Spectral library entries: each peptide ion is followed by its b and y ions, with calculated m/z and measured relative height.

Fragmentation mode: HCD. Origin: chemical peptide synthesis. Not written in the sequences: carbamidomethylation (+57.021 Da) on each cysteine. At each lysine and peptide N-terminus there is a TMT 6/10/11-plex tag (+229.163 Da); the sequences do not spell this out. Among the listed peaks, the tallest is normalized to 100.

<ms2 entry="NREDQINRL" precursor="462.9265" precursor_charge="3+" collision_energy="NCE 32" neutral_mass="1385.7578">
<mzs>250.661 315.182 372.696 402.246 436.725 493.267 515.330 550.288 643.389</mzs>
<intensities>3.3 3.3 100.0 13.3 16.7 6.7 10.0 10.0 26.7</intensities>
<label>"b_2^2+" "b_3^2+" "b_4^2+" "y_3" "b_5^2+" "b_6^2+" "y_4" "b_7^2+" "y_5"</label>
</ms2>

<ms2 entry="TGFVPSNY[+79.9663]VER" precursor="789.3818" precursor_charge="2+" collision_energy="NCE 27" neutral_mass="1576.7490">
<mzs>175.119 304.162 331.218 388.239 403.230 535.308 634.376 646.260 760.303 818.461 932.504 944.387 1043.456 1175.534 1190.524 1247.546 1274.602 1403.645</mzs>
<intensities>32.0 4.0 19.0 9.0 2.0 32.0 100.0 3.0 2.0 3.0 3.0 74.0 11.0 4.0 4.0 12.0 4.0 12.0</intensities>
<label>"y_1" "y_2" "b_1" "b_2" "y_3" "b_3" "b_4" "y_4" "y_5" "b_6" "b_7" "y_7" "y_8" "b_8" "y_9" "y_10" "b_9" "b_10"</label>
</ms2>

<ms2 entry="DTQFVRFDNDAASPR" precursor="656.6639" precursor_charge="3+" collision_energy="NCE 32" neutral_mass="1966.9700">
<mzs>175.119 272.172 345.197 359.204 430.241 446.245 488.774 501.278 562.309 574.303 574.776 616.305 619.822 624.310 676.843 697.844 721.372 730.348 734.357 761.873 769.875 805.394 812.397 820.440 845.375 848.910 897.436 992.443</mzs>
<intensities>15.0 10.0 18.0 6.0 7.0 4.0 15.0 79.0 2.0 22.0 3.0 6.0 71.0 3.0 6.0 3.0 20.0 35.0 100.0 3.0 15.0 19.0 25.0 6.0 6.0 24.0 4.0 11.0</intensities>
<label>"y_1" "y_2" "b_1" "y_3" "y_4" "b_2" "b_6^2+" "y_5" "b_7^2+" "b_3" "y_10^2+" "y_6" "b_8^2+" "y_11^2+" "b_9^2+" "y_12^2+" "b_4" "y_7" "b_10^2+" "y_13^2+" "b_11^2+" "b_12^2+" "y_14^2+" "b_5" "y_8" "b_13^2+" "b_14^2+" "y_9"</label>
</ms2>

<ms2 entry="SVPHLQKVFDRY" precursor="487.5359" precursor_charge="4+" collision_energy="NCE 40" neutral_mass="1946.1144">
<mzs>182.081 317.202 325.695 338.182 382.237 416.271 416.932 446.266 449.955 478.940 513.323 528.806 537.320 592.835 600.278 649.377 650.382 699.346 717.906</mzs>
<intensities>1.0 20.0 21.0 15.0 2.0 100.0 4.0 2.0 1.0 1.0 6.0 4.0 1.0 8.0 2.0 10.0 6.0 2.0 2.0</intensities>
<label>"y_1" "b_1" "b_4^2+" "y_2" "b_5^2+" "b_2" "b_7^3+" "b_6^2+" "b_8^3+" "y_9^3+" "b_3" "y_6^2+" "b_10^3+" "y_7^2+" "y_4" "y_8^2+" "b_4" "y_5" "y_9^2+"</label>
</ms2>

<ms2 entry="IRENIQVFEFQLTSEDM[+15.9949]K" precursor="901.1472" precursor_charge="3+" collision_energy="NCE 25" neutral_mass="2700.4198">
<mzs>523.311 541.830 615.364 638.338 679.885 753.419 767.381 817.449 854.413 873.991 924.514 955.460 968.031 1032.552 1068.544 1090.065</mzs>
<intensities>10.0 10.0 10.0 20.0 50.0 30.0 20.0 100.0 40.0 80.0 50.0 50.0 10.0 20.0 20.0 20.0</intensities>
<label>"y_2" "b_7^2+" "b_8^2+" "y_3" "b_9^2+" "b_10^2+" "y_4" "b_11^2+" "y_5" "b_12^2+" "b_13^2+" "y_6" "b_14^2+" "b_15^2+" "y_7" "b_16^2+"</label>
</ms2>

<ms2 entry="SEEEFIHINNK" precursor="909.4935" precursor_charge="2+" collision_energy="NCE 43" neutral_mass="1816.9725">
<mzs>317.202 376.276 446.245 490.319 551.274 575.287 604.362 704.330 717.446 851.398 854.505 964.482 967.589 1101.541 1214.625 1328.668</mzs>
<intensities>17.0 22.0 26.0 17.0 2.0 42.0 41.0 100.0 22.0 92.0 19.0 44.0 3.0 15.0 3.0 2.0</intensities>
<label>"b_1" "y_1" "b_2" "y_2" "b_7^2+" "b_3" "y_3" "b_4" "y_4" "b_5" "y_5" "b_6" "y_6" "b_7" "b_8" "b_9"</label>
</ms2>

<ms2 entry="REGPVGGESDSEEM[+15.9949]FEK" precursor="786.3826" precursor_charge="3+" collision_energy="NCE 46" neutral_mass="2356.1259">
<mzs>193.639 286.671 335.198 376.276 384.732 386.271 413.243 441.753 505.318 506.275 515.314 549.791 572.335 607.304 650.820 652.387 669.388 715.341 768.457 779.863 825.478 882.500 1011.542 1213.601</mzs>
<intensities>3.0 9.0 16.0 100.0 8.0 23.0 11.0 12.0 53.0 27.0 13.0 8.0 9.0 94.0 10.0 51.0 7.0 15.0 6.0 5.0 9.0 5.0 7.0 19.0</intensities>
<label>"b_1^2+" "b_3^2+" "b_4^2+" "y_1" "b_5^2+" "b_1" "b_6^2+" "b_7^2+" "y_2" "b_8^2+" "b_2" "b_9^2+" "b_3" "b_10^2+" "b_11^2+" "y_3" "b_4" "b_12^2+" "b_5" "b_13^2+" "b_6" "b_7" "b_8" "b_10"</label>
</ms2>